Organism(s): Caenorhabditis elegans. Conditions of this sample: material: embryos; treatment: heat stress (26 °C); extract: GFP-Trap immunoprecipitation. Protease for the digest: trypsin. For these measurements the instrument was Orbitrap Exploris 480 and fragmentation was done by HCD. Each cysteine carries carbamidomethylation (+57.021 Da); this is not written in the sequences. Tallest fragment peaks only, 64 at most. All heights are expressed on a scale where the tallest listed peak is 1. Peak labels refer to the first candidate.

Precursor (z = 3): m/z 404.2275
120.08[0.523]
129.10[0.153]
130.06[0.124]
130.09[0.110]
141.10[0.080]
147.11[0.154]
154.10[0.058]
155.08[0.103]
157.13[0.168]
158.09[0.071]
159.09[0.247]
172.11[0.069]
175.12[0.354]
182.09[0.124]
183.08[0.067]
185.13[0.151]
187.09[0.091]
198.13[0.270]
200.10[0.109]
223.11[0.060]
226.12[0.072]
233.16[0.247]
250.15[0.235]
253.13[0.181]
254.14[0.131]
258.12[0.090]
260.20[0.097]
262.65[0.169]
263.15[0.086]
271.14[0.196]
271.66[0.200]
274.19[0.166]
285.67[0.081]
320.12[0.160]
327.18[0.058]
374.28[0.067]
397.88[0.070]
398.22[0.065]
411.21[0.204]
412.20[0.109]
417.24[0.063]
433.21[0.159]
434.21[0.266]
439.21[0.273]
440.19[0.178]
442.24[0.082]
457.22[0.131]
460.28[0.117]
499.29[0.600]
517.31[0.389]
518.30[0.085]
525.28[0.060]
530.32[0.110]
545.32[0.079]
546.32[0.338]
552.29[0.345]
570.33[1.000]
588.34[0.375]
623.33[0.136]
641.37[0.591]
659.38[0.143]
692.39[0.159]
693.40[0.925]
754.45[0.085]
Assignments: -
Top candidate: unidentified
Observed mass: 1209.661 Da